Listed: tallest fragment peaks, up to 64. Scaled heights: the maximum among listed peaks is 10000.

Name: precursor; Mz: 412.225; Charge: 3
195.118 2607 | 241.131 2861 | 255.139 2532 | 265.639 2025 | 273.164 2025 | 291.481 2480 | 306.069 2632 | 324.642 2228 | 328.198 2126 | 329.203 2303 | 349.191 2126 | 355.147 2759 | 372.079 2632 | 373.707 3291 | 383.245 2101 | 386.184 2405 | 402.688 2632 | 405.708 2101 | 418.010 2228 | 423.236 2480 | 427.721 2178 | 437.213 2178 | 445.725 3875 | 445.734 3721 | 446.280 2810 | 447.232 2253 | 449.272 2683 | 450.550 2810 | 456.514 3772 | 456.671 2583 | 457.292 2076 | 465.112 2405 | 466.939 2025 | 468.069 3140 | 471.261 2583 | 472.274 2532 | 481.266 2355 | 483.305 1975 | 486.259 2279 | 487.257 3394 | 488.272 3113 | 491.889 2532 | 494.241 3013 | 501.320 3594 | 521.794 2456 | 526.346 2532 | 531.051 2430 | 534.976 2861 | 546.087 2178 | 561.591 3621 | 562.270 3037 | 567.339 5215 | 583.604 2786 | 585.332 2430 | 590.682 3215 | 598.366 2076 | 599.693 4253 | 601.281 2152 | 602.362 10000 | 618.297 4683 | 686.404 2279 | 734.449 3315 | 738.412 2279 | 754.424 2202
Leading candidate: GSKMASATRVVQ
Confidence: 90%
Modified residues: none
Chemical formula: C50H91N17O17S
Calculated monoisotopic mass: 1233.6500 Da
Bonds covered: 4 of 11
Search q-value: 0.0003
Observed mass: 1233.653 Da
Order not shown by the fragments: G1-S6, V10-Q12
Explained peaks: 501.320 [y4], 602.362 [y5], 562.270 [b6], 445.725 [b9^2], 483.305 [y4-18], 585.332 [y5-17], 328.198 [y6-18^2], 386.184 [b4-18], 437.213 [b9-17^2], 486.259 [b10-18^2]

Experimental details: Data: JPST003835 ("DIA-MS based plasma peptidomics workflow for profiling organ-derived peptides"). Sample source (organism): Mus musculus. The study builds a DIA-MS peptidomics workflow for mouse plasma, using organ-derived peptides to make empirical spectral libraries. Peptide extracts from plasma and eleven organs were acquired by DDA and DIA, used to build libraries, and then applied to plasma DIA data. Sample conditions: material: kidney; extract: endogenous peptide extract. These peptides were analyzed without prior protease digestion. Spectra were acquired on timsTOF HT.